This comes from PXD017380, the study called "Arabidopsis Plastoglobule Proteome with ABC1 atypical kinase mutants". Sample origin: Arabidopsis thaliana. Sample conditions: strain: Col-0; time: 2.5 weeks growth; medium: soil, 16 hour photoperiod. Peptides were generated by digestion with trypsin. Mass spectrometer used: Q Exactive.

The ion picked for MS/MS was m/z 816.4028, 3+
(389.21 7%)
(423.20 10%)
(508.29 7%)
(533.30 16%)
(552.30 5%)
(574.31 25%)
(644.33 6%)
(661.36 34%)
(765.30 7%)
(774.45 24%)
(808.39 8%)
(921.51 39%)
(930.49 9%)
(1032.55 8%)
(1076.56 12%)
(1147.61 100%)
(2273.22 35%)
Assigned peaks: 423.20 (b(4)), 533.30 (y(5)), 574.31 (y(10)++), 644.33 (y(6)-NH3), 661.36 (y(6)), 774.45 (y(7)), 921.51 (y(8)), 1147.61 (y(10))
Candidates:
1. AFFGIFSGTEENPEFIQSVEAK [90%]
PTMs: none; Bonds covered: 6 of 21; Protein: Rhodanese-like domain-containing protein 14, chloroplastic (At4g27700, Q94A65); Location: 134-155; Organism: Arabidopsis thaliana; Measured neutral mass: 2446.187 Da; Specificity: one end was not made by the enzyme; Residues whose order the peaks leave open: A1-G4, I5-N12, P13-E14, S18-K22